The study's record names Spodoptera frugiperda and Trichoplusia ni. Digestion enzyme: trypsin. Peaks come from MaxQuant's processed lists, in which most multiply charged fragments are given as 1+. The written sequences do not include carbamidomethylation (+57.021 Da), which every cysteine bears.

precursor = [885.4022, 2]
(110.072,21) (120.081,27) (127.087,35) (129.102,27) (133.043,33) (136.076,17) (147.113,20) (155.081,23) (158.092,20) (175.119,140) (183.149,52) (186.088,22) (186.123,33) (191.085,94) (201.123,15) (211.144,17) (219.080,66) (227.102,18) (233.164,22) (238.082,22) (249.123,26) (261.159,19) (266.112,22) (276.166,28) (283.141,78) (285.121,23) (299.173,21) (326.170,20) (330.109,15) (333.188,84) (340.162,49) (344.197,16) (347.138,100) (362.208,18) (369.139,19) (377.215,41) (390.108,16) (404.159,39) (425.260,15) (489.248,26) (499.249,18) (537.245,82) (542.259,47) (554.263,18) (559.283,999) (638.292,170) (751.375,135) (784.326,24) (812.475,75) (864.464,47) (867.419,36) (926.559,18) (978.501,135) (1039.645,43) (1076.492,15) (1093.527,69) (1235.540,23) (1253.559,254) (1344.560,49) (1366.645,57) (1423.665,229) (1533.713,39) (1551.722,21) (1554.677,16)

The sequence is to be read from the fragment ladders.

Precursor m/z 885.4022, charge 2+, neutral mass 1768.790 Da.

y series, read from the C-terminus, starting from water plus a proton (19.018):
y1 175.119: +156.101 = R
y2 276.166: +101.047 = T
y3 377.215: +101.049 = T
y4 537.245: +160.030 = C(+57.02)
y5 638.292: +101.047 = T
y6 751.375: +113.083 = L/I
y7 864.464: +113.089 = L/I
y8 978.501: +114.037 = N
y9 1093.527: +115.026 = D
y10 1253.559: +160.032 = C(+57.02)
y11 1366.645: +113.086 = L/I
y12 1423.665: +57.020 = G
y13 1551.722: +128.057 = Q
How far from the last y ion to MH+? 218.08 = a gap consistent with A + M(+15.99), or M + S

b ladder as read from the N-terminus, with a proton (1.007) as the base:
b2 219.080: +218.073 = a gap consistent with A + M(+15.99), or M + S
b3 347.138: +128.058 = Q
b4 404.159: +57.021 = G

These singly charged ions give only part of the sequence: [218.073 Da]QGLCDNLLTCTTR. Each L may be isoleucine.

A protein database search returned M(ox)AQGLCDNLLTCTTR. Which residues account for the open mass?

218.073 Da is M(ox)A, whose residues add up to 218.073.
The peptide's calculated mass is 1768.791 Da.

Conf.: very high, 99%
Matched peaks: 175.119 [y1+] | 276.166 [y2+] | 377.215 [y3+] | 537.245 [y4+] | 638.292 [y5+] | 751.375 [y6+] | 864.464 [y7+] | 978.501 [y8+] | 1093.527 [y9+] | 1253.559 [y10+] | 1366.645 [y11+] | 1423.665 [y12+] | 1551.722 [y13+] | 219.080 [b2+] | 347.138 [b3+] | 404.159 [b4+] | 158.092 [y1-NH3+] | 1235.540 [y10-H2O+] | 1533.713 [y13-H2O+] | 155.081 [b2-CH4SO+] | 283.141 [b3-CH4SO+] | 330.109 [b3-NH3+] | 340.162 [b4-CH4SO+] | 191.085 [a2+] | 186.088 [internal-QG] | 299.173 [internal-QGL] | 390.108 [internal-CDN] | 133.043 [immonium C(cam)]